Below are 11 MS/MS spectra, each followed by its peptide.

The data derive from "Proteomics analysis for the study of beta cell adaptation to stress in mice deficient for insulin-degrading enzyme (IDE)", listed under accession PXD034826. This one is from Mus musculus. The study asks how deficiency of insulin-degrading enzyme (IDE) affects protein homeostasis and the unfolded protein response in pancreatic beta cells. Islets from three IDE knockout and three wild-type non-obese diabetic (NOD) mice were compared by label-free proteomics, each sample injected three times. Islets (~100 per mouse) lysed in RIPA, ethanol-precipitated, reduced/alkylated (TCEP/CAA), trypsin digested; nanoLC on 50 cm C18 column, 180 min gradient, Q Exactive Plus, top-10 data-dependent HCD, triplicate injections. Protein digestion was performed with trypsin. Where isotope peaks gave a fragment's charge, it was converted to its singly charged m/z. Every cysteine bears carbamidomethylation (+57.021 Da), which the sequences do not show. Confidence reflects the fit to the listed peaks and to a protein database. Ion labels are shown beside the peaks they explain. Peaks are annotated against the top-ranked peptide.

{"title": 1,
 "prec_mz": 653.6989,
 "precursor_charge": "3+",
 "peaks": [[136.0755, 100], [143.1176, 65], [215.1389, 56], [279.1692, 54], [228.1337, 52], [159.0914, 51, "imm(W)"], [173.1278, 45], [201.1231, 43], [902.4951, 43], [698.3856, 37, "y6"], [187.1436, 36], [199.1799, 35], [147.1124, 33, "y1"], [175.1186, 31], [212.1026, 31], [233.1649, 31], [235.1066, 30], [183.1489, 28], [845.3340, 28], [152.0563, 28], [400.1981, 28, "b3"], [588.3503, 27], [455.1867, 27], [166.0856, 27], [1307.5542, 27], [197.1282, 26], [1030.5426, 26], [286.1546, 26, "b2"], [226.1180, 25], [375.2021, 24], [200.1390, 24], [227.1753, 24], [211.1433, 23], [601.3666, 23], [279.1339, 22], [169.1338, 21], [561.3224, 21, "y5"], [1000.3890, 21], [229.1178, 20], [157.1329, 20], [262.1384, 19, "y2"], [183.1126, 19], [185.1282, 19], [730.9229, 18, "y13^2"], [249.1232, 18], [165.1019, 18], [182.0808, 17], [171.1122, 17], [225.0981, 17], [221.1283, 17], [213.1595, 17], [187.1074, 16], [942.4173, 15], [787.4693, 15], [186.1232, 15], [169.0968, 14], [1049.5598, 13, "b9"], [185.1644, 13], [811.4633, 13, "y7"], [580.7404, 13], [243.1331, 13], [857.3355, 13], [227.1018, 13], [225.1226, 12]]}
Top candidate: VWNVHSVLNVLHSLVDK
P(correct): 99%

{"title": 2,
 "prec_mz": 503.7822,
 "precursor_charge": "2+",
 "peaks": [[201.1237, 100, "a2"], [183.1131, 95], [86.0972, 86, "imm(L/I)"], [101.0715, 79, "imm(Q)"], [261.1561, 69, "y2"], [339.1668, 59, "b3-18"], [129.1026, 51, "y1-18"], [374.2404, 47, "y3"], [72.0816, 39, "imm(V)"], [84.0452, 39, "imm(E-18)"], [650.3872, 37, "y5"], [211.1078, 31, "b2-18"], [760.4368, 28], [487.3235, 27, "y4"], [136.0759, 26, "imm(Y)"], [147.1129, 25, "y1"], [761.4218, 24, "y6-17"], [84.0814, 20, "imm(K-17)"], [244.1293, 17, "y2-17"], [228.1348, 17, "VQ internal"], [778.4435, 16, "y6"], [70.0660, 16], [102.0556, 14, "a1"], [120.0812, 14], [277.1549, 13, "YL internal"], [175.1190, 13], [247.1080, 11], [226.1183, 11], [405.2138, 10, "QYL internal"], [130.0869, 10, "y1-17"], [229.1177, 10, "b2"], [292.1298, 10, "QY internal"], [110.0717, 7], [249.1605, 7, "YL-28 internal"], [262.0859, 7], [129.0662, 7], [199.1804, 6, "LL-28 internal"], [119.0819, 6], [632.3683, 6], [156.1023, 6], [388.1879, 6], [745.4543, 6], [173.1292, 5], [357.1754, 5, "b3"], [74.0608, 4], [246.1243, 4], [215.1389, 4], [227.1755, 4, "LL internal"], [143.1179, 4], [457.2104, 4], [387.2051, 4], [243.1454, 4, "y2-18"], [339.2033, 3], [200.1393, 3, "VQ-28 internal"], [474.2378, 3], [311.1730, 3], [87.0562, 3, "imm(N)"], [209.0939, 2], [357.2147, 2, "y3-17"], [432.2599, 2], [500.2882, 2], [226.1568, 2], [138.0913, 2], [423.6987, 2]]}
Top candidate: EVQYLLNK
P(correct): 99%

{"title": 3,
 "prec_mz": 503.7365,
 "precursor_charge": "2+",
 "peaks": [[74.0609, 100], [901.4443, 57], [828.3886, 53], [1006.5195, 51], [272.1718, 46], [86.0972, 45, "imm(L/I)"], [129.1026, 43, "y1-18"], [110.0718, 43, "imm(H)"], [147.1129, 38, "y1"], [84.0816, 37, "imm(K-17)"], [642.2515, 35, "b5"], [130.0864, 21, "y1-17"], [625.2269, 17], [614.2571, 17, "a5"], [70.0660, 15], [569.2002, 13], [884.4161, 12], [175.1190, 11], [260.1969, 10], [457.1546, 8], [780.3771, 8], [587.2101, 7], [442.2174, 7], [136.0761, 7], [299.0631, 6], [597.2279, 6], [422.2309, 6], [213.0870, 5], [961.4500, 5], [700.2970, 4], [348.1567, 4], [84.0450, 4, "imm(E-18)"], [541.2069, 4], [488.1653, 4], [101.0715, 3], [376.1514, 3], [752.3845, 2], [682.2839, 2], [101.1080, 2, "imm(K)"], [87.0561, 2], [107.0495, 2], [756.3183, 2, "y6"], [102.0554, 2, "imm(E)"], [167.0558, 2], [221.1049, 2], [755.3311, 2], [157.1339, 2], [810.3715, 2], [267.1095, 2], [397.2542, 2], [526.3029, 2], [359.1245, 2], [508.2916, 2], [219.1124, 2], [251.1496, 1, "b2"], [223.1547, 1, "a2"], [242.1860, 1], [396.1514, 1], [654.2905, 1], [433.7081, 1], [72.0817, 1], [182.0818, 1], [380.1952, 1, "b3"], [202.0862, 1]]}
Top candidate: HLEM(+15.99)DAFK
P(correct): 90%

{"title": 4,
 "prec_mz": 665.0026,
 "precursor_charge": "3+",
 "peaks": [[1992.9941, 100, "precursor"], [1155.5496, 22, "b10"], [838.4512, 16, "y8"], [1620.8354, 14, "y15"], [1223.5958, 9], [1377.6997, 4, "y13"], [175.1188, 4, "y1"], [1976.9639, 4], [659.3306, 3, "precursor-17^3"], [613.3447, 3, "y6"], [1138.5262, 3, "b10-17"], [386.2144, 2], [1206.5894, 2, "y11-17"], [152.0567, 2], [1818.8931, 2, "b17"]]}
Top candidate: KEDSRPGNRDPQPAAQAR
P(correct): 90%

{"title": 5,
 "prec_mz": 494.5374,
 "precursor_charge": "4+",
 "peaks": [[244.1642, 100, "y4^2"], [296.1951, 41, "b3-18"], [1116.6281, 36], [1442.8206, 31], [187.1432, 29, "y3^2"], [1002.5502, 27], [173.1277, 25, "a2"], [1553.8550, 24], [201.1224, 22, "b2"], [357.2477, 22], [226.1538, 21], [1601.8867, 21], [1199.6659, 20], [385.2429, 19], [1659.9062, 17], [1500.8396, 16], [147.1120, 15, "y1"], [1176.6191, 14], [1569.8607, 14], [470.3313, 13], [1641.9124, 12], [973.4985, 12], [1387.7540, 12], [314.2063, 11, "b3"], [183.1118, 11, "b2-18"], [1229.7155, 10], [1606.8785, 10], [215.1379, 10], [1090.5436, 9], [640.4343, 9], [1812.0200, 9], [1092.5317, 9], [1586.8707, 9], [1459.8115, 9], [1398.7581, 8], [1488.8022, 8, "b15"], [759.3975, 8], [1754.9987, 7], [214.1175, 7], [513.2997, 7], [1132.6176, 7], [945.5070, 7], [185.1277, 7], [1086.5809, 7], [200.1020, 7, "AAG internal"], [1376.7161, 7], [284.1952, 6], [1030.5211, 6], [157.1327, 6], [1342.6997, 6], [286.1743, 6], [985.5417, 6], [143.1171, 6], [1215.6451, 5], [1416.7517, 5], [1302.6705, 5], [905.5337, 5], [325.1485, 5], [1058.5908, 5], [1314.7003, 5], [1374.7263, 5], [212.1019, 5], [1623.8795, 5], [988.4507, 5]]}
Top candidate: ISIEGNIAAGKSTFVNILK
P(correct): 85%
Lower-ranked matches: another sequence or form (15%)

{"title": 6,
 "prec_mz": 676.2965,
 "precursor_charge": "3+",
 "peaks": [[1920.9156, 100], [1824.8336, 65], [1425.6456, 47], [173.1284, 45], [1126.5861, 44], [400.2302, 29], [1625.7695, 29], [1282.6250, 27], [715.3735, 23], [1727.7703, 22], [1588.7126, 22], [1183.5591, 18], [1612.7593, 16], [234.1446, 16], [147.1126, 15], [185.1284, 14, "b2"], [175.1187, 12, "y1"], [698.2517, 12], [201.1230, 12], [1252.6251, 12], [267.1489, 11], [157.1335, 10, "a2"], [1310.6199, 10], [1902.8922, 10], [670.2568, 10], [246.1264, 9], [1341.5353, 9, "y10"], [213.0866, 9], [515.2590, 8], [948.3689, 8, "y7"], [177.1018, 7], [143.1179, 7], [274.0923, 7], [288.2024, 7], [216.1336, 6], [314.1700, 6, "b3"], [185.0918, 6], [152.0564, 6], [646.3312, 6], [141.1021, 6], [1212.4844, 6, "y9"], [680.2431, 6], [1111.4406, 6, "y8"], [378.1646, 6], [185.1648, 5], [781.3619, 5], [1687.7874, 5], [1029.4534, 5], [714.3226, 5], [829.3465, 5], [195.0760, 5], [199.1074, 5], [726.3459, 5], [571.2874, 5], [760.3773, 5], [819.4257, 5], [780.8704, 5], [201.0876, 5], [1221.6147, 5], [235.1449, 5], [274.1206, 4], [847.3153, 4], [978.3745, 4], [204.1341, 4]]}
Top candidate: IAEVCIETYTCSCHQR
P(correct): 90%

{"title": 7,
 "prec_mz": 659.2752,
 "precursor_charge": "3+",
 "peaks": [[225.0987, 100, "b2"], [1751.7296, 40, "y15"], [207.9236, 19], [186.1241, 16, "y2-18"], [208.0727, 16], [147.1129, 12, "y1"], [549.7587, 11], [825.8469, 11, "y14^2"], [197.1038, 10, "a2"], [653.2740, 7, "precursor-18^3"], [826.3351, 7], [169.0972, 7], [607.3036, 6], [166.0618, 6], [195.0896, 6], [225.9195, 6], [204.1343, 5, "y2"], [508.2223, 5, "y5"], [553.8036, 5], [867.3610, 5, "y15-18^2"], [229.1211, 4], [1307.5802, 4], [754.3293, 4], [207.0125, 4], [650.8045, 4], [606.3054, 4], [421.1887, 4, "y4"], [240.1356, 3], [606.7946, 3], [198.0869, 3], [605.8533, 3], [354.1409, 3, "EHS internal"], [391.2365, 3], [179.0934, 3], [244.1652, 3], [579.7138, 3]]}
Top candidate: SHTGDRPYQCEHSGCGK
P(correct): 90%

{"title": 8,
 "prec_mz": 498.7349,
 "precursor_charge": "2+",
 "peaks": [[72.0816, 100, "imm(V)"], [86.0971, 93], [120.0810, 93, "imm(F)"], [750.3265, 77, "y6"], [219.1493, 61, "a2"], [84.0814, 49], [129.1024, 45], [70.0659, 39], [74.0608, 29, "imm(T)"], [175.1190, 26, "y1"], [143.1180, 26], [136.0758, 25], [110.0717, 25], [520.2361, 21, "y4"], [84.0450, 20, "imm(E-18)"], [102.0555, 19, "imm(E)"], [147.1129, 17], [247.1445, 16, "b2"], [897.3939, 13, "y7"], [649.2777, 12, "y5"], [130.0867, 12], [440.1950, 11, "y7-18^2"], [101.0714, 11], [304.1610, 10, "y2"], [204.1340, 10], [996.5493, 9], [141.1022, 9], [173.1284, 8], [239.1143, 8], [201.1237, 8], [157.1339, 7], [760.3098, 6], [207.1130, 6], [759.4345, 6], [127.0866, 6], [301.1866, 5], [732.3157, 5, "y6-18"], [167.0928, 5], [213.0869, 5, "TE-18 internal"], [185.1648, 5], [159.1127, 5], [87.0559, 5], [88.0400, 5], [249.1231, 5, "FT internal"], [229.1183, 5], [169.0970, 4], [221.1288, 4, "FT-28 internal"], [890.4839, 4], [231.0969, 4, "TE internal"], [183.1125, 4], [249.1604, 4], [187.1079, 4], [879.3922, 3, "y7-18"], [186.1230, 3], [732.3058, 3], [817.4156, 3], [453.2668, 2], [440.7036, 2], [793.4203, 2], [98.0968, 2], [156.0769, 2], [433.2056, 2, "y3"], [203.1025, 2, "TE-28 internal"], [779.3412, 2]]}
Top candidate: VFTESEER
P(correct): 99%

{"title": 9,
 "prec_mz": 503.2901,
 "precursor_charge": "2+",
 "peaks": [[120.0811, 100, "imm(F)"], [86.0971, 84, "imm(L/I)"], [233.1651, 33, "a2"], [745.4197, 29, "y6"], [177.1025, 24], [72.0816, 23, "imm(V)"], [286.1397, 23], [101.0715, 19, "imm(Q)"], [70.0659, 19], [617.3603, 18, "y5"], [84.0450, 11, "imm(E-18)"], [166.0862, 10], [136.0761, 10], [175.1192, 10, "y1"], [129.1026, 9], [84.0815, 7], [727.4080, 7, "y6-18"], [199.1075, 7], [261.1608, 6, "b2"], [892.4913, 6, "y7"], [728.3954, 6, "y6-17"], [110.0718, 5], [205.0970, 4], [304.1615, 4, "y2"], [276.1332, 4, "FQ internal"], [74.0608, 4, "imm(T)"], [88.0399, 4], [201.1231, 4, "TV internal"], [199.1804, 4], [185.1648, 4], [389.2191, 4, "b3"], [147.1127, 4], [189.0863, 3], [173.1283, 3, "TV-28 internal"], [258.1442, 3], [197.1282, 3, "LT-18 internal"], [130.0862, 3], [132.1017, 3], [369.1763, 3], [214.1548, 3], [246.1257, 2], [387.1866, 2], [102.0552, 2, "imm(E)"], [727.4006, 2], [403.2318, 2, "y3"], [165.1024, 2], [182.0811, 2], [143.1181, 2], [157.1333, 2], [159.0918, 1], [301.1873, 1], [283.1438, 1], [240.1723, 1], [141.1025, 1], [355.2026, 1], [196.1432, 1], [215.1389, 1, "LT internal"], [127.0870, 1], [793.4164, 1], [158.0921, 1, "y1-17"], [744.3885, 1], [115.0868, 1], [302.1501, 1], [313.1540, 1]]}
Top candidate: LFQLTVER
P(correct): 99%

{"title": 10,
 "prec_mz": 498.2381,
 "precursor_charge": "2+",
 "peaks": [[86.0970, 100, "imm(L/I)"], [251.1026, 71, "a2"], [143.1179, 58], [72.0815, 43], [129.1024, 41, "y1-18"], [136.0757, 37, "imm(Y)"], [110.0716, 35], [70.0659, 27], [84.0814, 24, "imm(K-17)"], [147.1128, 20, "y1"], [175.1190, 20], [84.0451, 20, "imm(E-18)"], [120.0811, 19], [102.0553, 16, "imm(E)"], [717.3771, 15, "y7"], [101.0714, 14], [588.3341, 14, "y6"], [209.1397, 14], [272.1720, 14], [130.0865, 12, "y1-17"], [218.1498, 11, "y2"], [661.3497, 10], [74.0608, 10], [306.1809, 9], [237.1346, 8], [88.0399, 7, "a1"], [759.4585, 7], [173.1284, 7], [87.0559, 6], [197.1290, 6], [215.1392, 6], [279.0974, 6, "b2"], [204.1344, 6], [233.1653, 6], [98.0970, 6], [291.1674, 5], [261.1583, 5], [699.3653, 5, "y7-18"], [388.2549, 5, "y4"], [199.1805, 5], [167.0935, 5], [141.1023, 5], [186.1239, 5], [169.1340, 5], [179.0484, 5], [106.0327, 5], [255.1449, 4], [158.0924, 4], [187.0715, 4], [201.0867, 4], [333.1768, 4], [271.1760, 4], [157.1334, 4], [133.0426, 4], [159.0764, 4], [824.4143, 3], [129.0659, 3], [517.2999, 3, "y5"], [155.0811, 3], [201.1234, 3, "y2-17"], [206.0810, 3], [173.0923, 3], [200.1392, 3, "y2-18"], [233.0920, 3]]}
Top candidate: DYEAEGIAK
P(correct): 99%

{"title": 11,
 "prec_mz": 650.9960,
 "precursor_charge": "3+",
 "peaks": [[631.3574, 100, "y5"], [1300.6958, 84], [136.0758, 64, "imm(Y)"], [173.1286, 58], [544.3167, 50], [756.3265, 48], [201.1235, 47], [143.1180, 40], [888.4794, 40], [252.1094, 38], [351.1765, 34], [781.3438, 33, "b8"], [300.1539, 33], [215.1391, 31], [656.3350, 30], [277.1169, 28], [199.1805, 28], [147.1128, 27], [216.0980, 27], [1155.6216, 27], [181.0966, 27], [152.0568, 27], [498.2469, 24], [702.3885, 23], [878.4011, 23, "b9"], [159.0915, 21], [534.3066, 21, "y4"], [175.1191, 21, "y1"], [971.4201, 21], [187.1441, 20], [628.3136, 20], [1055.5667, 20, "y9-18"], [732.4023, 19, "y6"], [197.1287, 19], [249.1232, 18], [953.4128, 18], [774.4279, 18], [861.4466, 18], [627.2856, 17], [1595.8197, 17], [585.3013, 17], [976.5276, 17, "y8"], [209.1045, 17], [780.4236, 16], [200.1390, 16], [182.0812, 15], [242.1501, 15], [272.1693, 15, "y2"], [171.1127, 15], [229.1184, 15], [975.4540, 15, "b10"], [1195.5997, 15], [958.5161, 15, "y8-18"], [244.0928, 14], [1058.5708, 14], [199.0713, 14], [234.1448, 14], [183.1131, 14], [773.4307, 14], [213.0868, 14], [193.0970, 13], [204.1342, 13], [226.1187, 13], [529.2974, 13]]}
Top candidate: GSEAEAHVPPPFTPYVPR
P(correct): 90%